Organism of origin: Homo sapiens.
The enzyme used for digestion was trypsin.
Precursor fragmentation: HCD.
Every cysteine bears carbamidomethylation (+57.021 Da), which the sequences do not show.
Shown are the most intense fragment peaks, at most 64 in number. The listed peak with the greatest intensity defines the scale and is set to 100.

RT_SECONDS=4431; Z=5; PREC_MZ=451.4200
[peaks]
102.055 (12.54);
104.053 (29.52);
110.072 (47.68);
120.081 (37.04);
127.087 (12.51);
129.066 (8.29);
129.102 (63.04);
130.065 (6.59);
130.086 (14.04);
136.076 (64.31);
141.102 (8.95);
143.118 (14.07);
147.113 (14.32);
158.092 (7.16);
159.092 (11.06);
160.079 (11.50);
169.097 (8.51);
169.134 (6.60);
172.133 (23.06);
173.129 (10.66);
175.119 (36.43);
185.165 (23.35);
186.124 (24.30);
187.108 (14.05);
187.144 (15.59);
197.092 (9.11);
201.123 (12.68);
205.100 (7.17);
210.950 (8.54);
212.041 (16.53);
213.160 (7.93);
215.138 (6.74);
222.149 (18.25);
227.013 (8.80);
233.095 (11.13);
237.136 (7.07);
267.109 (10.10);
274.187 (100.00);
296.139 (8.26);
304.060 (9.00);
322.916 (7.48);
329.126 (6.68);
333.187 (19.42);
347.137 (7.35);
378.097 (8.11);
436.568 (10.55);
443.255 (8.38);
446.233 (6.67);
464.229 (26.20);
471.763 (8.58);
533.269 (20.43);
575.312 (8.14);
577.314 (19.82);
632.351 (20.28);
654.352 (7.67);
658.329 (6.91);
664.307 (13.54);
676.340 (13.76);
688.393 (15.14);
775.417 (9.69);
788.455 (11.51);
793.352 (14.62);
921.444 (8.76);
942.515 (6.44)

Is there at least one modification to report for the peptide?
No reportable modification.

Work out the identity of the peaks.
102.06,immonium E
104.05,immonium M
110.07,immonium H
136.08,immonium Y
158.09,y1-NH3
175.12,y1
205.10,a2
233.10,b2
274.19,y2
329.13,b3-H2O
347.14,b3
446.23,y4
533.27,y5
664.31,y6
793.35,y7
921.44,y8

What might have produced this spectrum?
MTNYDVEHTIKKEMSGDVR
Match confidence: confident, 99%

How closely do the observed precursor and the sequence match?
The expected m/z is 451.4186, making the error +3.1 ppm.

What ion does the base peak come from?
Assignment for m/z 274.187: y2, i.e. the last 2 residues (VR), charge 1+.

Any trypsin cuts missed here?
2, after K11 and K12.

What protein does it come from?
Annexin A6 (ANXA6, P08133), residues 569 to 587.